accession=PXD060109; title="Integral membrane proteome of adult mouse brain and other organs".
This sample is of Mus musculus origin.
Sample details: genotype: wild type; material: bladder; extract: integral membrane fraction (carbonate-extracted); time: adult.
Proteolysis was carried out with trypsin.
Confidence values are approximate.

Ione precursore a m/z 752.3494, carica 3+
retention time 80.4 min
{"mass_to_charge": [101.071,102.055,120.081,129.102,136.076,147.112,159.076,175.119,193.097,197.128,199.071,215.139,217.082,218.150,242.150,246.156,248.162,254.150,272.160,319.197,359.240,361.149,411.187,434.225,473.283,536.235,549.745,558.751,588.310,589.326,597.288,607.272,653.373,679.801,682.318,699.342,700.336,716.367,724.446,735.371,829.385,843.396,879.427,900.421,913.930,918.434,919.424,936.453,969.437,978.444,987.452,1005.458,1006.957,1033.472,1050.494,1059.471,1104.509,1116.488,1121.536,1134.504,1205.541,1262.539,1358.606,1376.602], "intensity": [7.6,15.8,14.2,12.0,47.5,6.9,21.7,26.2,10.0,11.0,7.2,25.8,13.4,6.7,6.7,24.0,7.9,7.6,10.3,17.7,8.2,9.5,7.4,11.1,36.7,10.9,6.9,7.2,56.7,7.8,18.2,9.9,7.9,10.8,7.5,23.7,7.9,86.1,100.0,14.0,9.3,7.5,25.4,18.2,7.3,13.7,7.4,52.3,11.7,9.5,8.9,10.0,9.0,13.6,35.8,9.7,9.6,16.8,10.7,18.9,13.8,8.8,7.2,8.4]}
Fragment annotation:
175.119 → y1 +R
246.156 → y2 +A
359.240 → y3 +I
473.283 → y4 +N
588.310 → y5 +D
716.367 → y6 +Q
879.427 → y7 +Y
936.453 → y8 +G
1050.494 → y9 +N
1121.536 → y10 +A
913.930 → y16++
1006.957 → y17++ +E[Carbamidomethyl]
918.434 → b7
1005.458 → b8 +S
1134.504 → b9 +E
1205.541 → b10 +A
1376.602 → b12 +NG
699.342 → y6-NH3
919.424 → y8-NH3
1033.472 → y9-NH3
1104.509 → y10-NH3
411.187 → b3-H2O
682.318 → b5-H2O
829.385 → b6-H2O
900.421 → b7-H2O
987.452 → b8-H2O
1116.488 → b9-H2O
558.751 → b9-H2O++
1358.606 → b12-H2O
679.801 → b12-H2O++
102.055 → a1
215.139 → a2
159.076 → AS internal
199.071 → SE-H2O internal
217.082 → SE internal
101.071 → imm Q
120.081 → imm F
136.076 → imm Y
Putative IDs:
* ELE[Carbamidomethyl]DRFASEANGYQDNIAR | 30%
* E[Carbamidomethyl]LEDRFASEANGYQDNIAR | 20%
* [Carbamidomethyl]-ELEDRFASEANGYQDNIAR | 20%
Localization is not certain.
Precursor neutral mass: 2254.026 Da